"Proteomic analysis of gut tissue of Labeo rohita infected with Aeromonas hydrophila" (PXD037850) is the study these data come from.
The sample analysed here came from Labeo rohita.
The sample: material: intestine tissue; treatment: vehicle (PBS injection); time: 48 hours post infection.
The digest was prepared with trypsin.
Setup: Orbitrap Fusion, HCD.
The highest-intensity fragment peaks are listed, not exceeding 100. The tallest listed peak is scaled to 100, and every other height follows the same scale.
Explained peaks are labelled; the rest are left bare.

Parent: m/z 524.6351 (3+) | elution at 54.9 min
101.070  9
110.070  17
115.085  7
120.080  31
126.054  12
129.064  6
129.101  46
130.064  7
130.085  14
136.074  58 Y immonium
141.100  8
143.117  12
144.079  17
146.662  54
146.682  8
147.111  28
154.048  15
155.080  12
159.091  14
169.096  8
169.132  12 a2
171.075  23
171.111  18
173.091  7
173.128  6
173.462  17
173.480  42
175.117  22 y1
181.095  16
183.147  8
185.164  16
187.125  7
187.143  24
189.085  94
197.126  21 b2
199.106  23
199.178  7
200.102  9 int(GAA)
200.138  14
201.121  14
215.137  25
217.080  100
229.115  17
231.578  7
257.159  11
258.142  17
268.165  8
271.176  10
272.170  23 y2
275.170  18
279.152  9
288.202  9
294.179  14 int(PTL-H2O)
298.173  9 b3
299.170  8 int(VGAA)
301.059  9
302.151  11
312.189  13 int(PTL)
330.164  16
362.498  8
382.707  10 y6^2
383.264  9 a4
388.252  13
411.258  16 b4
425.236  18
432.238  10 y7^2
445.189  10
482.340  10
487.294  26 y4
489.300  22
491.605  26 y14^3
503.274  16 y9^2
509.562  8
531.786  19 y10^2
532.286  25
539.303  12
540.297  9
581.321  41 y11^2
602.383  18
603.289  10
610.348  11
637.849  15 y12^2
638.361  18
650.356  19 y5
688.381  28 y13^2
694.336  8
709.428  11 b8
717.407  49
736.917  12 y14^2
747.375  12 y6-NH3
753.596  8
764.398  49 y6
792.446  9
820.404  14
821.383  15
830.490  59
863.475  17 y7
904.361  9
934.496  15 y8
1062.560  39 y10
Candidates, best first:
  VPTLVGAAVNYSKPR, probability 0.99
Mods: none; Formula: C71H118N20O20; Theoretical neutral mass: 1570.8831 Da; Precursor error: +0.2 ppm; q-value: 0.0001; Neutral mass: 1570.883 Da